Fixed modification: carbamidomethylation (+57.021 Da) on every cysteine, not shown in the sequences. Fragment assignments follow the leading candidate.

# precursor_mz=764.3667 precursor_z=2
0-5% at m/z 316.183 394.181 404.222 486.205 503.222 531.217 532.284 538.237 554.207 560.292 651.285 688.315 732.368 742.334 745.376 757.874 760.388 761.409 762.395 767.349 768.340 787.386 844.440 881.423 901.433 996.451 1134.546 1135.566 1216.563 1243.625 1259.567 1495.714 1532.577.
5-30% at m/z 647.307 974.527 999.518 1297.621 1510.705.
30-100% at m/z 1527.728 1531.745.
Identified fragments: 404.222 is y3 +TQR, 532.284 is y4 +Q, 647.307 is y5 +D, 760.388 is y6 +I, 974.527 is y7 +K[hydroxyisobutyryl], 1134.546 is y8 +C, 1297.621 is y9 +Y, 394.181 is b3 +MVY, 554.207 is b4 +C, 768.340 is b5 +K[hydroxyisobutyryl], 881.423 is b6 +I, 996.451 is b7 +D, 1527.728 is p
Shortlist: {"MVYCK[hydroxyisobutyryl]IDQTQR": "90%"}
Modified residues: hydroxyisobutyrylation on K5; Theoretical neutral mass: 1526.7221 Da; Mass error: -2.2 ppm; Backbone bonds with an ion: 7 of 10; Taxon: Mus musculus; Observed mass: 1526.719 Da

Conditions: The sample derives from Mus musculus. Conditions of this sample: material: kidney. The digesting enzyme was trypsin. Acquisition was done on timsTOF Pro. Multiply charged fragments may be listed at their singly charged m/z, since the data were charge-deconvoluted.